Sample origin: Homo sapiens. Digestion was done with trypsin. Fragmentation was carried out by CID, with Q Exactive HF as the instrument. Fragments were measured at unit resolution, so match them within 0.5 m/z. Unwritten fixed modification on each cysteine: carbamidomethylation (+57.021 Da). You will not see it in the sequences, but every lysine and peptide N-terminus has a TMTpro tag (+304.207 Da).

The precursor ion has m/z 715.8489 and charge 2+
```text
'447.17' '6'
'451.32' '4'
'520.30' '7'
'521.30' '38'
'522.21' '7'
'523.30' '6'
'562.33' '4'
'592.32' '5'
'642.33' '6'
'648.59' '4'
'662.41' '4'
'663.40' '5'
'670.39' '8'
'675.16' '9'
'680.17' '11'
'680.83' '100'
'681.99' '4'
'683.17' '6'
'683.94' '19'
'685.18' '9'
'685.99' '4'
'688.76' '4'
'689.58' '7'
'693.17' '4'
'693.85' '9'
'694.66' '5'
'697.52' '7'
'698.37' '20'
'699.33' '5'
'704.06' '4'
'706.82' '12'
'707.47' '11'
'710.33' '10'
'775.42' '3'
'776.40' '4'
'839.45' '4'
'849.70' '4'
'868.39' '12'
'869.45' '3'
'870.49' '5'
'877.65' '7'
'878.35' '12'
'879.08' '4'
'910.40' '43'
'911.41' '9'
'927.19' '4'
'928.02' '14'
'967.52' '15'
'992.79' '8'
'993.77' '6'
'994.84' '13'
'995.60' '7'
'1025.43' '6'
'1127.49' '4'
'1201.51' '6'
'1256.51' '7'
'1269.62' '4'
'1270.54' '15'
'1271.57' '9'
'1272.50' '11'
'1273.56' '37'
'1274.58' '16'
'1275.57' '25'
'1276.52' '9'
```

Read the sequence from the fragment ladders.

Given a precursor m/z of 715.8489 and a charge of 2+, the neutral mass equals 1429.683 Da.

Take water plus a proton (19.018) as the start and read the y series from the C-terminus:
y 710.33: +691.31 = a gap, left open
y 839.45: +129.12 = E
y 910.40: +70.95 = A
y 1025.43: +115.03 = D
From the last y ion up to MH+: 405.26 = T with the terminal +304.21

The b ions, taken from the N-terminus, build up from a proton (1.007):
b2 521.30: +520.29 = possibly D + T, or E + S, after taking off the terminal +304.21 (order not shown)
b3 592.32: +71.02 = A
b5 868.39: +276.07 = possibly E + F, or E + M(+15.99), or L/I + Y (order not shown)
b6 967.52: +99.13 = V
b7 1127.49: +159.97 = C(+57.02)
b8 1256.51: +129.02 = E
How far from the last b ion to MH+ minus water? 156.17 = R

Across the two ladders, b 868.39 to the complement of y 710.33: 147.02 = F

Spectrum assigned to TDAEFVCER (calc. 1429.683 Da).

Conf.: 99%
Assigned peaks:
710.33  y5
839.45  y6
910.40  y7
1025.43  y8
521.30  b2
592.32  b3
868.39  b5
967.52  b6
1127.49  b7
1256.51  b8
447.17  y3-NH3
706.82  prec-H2O^2
522.21  b2 13C
869.45  b5 13C
911.41  y7 13C